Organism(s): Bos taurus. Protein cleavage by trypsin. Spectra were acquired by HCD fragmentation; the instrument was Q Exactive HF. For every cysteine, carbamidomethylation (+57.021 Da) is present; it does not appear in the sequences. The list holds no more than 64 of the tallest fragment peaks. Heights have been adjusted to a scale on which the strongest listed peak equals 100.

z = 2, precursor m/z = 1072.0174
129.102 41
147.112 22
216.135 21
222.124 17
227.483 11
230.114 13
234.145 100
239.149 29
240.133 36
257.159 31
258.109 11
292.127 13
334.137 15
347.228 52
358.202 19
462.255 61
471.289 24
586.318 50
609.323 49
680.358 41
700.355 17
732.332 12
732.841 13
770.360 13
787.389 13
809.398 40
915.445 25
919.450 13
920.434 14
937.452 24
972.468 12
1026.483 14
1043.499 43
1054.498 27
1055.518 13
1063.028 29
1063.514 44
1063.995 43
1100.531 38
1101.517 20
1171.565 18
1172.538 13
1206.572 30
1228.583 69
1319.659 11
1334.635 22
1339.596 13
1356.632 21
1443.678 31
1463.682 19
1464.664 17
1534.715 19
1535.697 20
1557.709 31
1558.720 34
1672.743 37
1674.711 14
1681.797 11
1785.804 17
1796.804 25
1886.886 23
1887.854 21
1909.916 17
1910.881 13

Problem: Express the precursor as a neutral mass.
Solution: Neutral mass = 2 × (m/z − 1.00728) = 2142.020 Da.

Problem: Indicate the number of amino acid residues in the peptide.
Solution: Peptide length = 19 residues.

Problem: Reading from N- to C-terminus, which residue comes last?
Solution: Lysine (K).

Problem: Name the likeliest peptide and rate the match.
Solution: KQTIDNSQGAYQEAFDISK (0.99)

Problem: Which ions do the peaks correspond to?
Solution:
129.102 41 y1-H2O+
147.112 22 y1+
216.135 21 y2-H2O+
222.124 17 n/a
227.483 11 n/a
230.114 13 int(QT)
234.145 100 y2+
239.149 29 b2-H2O+
240.133 36 b2-NH3+
257.159 31 b2+
258.109 11 int(QE)
292.127 13 int(YQ)
334.137 15 int(AFD)
347.228 52 y3+
358.202 19 b3+
462.255 61 y4+
471.289 24 b4+
586.318 50 b5+
609.323 49 y5+
680.358 41 y6+
700.355 17 b6+
732.332 12 b13++
732.841 13 n/a
770.360 13 b7-NH3+
787.389 13 b7+
809.398 40 y7+
915.445 25 b8+
919.450 13 y8-H2O+
920.434 14 y8-NH3+
937.452 24 y8+
972.468 12 b9+
1026.483 14 b10-NH3+
1043.499 43 b10+
1054.498 27 n/a
1055.518 13 n/a
1063.028 29 precursor-H2O++
1063.514 44 precursor-NH3++
1063.995 43 n/a
1100.531 38 y9+
1101.517 20 n/a
1171.565 18 y10+
1172.538 13 n/a
1206.572 30 b11+
1228.583 69 y11+
1319.659 11 n/a
1334.635 22 b12+
1339.596 13 y12-NH3+
1356.632 21 y12+
1443.678 31 y13+
1463.682 19 b13+
1464.664 17 n/a
1534.715 19 b14+
1535.697 20 n/a
1557.709 31 y14+
1558.720 34 y14+ isotope
1672.743 37 y15+
1674.711 14 n/a
1681.797 11 b15+
1785.804 17 y16+
1796.804 25 b16+
1886.886 23 y17+
1887.854 21 n/a
1909.916 17 b17+
1910.881 13 n/a

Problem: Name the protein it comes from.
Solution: 14-3-3 protein theta (YWHAQ, Q3SZI4), residues 139 to 157; the same sequence is also encoded elsewhere (other genes: 2).

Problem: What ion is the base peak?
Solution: The annotation at m/z 234.145 is y2+, which stands for the last 2 residues (SK), charge 1+.

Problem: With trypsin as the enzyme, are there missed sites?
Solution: The number of missed sites is 1: after K1.

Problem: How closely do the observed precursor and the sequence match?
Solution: -1.2 ppm, based on a calculated m/z of 1072.0187.